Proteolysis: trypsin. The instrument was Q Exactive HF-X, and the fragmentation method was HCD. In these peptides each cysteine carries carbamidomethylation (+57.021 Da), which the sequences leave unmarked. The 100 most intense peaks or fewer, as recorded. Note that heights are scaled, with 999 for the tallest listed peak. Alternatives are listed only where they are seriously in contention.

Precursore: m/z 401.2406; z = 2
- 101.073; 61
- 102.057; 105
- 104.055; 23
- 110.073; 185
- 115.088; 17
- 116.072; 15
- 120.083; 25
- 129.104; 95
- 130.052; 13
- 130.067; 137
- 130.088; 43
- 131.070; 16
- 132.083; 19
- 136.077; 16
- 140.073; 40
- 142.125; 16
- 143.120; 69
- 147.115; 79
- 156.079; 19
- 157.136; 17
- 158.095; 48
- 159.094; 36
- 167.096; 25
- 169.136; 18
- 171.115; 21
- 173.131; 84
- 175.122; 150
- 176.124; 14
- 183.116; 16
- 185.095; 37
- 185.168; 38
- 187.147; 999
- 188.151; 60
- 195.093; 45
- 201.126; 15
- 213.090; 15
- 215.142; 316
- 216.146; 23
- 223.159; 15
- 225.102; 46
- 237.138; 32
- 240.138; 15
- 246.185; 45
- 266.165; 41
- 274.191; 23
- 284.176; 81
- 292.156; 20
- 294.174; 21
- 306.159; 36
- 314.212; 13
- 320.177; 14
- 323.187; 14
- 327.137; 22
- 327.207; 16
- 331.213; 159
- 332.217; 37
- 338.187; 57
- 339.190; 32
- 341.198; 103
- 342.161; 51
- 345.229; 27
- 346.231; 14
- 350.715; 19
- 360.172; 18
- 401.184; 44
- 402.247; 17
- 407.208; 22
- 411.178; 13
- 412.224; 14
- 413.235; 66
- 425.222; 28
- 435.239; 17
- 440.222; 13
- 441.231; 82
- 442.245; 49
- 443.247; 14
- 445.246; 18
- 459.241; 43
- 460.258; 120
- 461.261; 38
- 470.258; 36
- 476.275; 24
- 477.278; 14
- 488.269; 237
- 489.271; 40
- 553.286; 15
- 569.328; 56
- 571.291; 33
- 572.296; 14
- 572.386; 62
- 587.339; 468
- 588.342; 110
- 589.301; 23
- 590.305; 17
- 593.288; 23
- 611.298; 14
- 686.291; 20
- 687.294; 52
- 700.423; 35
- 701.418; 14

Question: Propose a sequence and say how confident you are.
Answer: TLVFGHK
Confidence: secure, 99%

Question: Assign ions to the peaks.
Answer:
y1	147.115
y2	284.176
y3	341.198
y4	488.269
y5	587.339
y5++	294.174
y6	700.423
y6++	350.715
b2	215.142
b3	314.212
y1-H2O	129.104
y1-NH3	130.088
y2-H2O	266.165
y3-H2O	323.187
y4-H2O	470.258
a2	187.147
int(FGH)	342.161
int(VFGH)	441.231
H immonium	110.073
F immonium	120.083
a2 13C	188.151
b2 13C	216.146
y4 13C	489.271
y5 13C	588.342

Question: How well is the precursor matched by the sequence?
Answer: m/z calculated: 401.2345. Resulting error: +15.2 ppm.

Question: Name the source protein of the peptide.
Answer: inorganic diphosphatase (KII88_00915, A0AB35FWP2, Leuconostoc gelidum), residues 4 to 10; the same sequence is also encoded elsewhere (other genes: 4).